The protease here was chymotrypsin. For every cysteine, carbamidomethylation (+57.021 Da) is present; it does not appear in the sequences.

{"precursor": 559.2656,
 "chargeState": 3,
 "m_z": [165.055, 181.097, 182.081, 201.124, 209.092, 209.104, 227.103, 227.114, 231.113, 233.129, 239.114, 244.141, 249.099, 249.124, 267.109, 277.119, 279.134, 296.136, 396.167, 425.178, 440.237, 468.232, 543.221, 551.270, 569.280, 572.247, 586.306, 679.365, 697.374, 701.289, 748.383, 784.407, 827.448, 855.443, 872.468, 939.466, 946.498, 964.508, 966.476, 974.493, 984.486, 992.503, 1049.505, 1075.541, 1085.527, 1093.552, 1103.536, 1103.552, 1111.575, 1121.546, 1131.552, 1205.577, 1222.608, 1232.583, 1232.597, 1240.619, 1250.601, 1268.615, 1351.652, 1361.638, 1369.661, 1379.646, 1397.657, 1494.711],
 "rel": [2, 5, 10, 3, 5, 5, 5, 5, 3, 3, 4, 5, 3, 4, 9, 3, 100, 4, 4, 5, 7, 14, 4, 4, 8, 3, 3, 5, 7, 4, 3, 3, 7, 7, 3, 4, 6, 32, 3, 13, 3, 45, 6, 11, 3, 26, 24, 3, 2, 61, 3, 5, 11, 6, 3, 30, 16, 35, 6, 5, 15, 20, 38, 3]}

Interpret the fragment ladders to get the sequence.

The uncharged mass of the precursor at m/z 559.2656 (3+) is 1674.775 Da.

b series, N-terminal residue first, counted from a proton (1.007):
b2 244.141: +243.134 = tentatively D + K, or R + S, order unknown
b4 468.232: +224.091 = tentatively H + S, order unknown
b5 569.280: +101.048 = T
b6 697.374: +128.094 = K
b7 784.407: +87.033 = S
b8 855.443: +71.036 = A
b9 992.503: +137.060 = H
b10 1121.546: +129.043 = E
b11 1268.615: +147.069 = F
b12 1397.657: +129.042 = E
b13 1494.711: +97.054 = P
The whole peptide (MH+ - H2O) lies 163.06 above the last b ion, matching Y

The steps fix <gap 243.134><gap 224.091>TKSAHEFEPY, where a mass stands for residues that they leave open.

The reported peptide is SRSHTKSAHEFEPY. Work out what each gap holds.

243.134 Da is SR, whose residues add up to 243.133.
224.091 Da is SH, whose residues add up to 224.091.
Total: 1674.775 Da calculated, 1674.775 Da from the precursor.

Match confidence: near certain
Labelled peaks: 182.081 is y1, 279.134 is y2, 244.141 is b2, 468.232 is b4, 569.280 is b5, 697.374 is b6, 784.407 is b7, 855.443 is b8, 992.503 is b9, 1121.546 is b10, 1268.615 is b11, 1397.657 is b12, 1494.711 is b13, 227.114 is b2-NH3, 551.270 is b5-H2O, 679.365 is b6-H2O, 974.493 is b9-H2O, 1103.536 is b10-H2O, 1250.601 is b11-H2O, 1379.646 is b12-H2O, 440.237 is a4, 827.448 is a8, 964.508 is a9, 1093.552 is a10, 1240.619 is a11, 1369.661 is a12, 209.092 is internal-EP-H2O, 209.104 is internal-AH, 227.103 is internal-EP, 239.114 is internal-HT, 249.099 is internal-HE-H2O, 249.124 is internal-EF-CO, 267.109 is internal-HE, 277.119 is internal-EF, 296.136 is internal-SAH, 425.178 is internal-SAHE, 543.221 is internal-HEFE